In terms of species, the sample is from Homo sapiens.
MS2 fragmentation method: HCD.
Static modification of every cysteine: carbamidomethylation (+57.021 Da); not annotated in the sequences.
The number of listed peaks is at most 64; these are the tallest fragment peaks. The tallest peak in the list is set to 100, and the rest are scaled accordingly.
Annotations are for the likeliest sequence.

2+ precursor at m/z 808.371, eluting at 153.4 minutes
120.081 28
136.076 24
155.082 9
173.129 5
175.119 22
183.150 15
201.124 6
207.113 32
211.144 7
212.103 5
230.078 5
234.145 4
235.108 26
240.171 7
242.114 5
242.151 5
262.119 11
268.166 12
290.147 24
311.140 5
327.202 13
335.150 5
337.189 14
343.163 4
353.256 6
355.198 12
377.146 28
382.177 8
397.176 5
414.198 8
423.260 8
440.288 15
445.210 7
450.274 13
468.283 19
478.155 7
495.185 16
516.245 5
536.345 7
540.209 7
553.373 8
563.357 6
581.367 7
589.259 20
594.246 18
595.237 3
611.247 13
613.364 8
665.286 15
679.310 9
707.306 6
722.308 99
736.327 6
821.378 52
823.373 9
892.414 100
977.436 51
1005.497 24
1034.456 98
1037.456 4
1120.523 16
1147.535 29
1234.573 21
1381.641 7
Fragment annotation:
120.081 imm. F
136.076 imm. Y
175.119 y1
207.113 a2
230.078 int(ND)
235.108 b2
262.119 int(FN)
311.140 int(YF)
327.202 int(VGAV)
335.150 y2
343.163 int(NDI)
377.146 int(FND)
382.177 b3
414.198 int(NDIA)
478.155 y3-NH3
495.185 y3
540.209 int(YFND)
594.246 y4
611.247 b5
665.286 y5
707.306 b6-NH3
722.308 y6
821.378 y7
892.414 y8
1005.497 y9
1120.523 y10
1234.573 y11
1381.641 y12
Putative peptide: AYFNDIAVGAVCCR
Est. probability: 0.99
Modified residues: only the fixed ones
Theoretical neutral mass: 1614.7283 Da
Matched intensity: 57%
From protein: N-alpha-acetyltransferase 50 (NAA50, Q9GZZ1)
Location: 49-62
Organism: Homo sapiens
Neutral mass: 1614.727 Da
Residues whose order the peaks leave open: A1-Y2